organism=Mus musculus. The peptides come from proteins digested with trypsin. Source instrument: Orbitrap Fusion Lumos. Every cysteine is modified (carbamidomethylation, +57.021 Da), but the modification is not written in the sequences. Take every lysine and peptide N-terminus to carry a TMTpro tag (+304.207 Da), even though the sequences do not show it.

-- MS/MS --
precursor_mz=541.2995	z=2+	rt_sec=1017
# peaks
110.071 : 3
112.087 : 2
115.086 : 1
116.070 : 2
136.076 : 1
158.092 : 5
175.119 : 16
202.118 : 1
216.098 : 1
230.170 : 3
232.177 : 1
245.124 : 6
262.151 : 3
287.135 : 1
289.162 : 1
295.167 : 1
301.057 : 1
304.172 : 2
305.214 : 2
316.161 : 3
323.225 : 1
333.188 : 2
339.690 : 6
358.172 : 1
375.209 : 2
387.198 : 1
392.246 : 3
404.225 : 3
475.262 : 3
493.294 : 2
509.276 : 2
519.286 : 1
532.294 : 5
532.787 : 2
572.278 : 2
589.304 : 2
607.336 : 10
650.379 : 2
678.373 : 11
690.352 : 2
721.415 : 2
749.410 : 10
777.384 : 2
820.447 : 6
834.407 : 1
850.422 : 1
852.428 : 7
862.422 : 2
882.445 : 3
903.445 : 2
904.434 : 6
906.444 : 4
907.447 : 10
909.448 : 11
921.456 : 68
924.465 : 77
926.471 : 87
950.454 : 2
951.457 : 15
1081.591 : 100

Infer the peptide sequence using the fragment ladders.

Precursor m/z 541.2995, charge 2+, neutral mass 1080.584 Da.

The y series is read from the C-terminus and starts from water plus a proton (19.018):
y1 175.119: +156.101 = R
y2 262.151: +87.032 = S
y3 333.188: +71.037 = A
y4 404.225: +71.037 = A
y5 475.262: +71.037 = A
y6 589.304: +114.042 = N
y7 690.352: +101.048 = T
From the end of the y ladder to the whole peptide (MH+): 391.24 = S with the terminal +304.21

From the N-terminus, the b series, with one proton (1.007) as its origin:
b1 392.246: +391.239 = S with the terminal +304.21
b2 493.294: +101.048 = T
b3 607.336: +114.042 = N
b4 678.373: +71.037 = A
b5 749.410: +71.037 = A
b6 820.447: +71.037 = A
Between the last b ion and the whole peptide (MH+ - H2O): 243.13 = perhaps R + S (order unknown)

The peptide matched here is STNAAASR; its mass is calculated as 1080.585 Da.

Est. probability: 0.99
Fragment ions: y1 175.119, y2 262.151, y3 333.188, y4 404.225, y5 475.262, y6 589.304, y7 690.352, b1 392.246, b2 493.294, b3 607.336, b4 678.373, b5 749.410, b6 820.447, y1-NH3 158.092, y2-NH3 245.124, y3-NH3 316.161, y4-NH3 387.198, y6-NH3 572.278, a4 650.379, a5 721.415, precursor-H2O^2+ 532.294, precursor-NH3^2+ 532.787, precursor 1081.591, immonium R-NH3 112.087, whole tag 305.214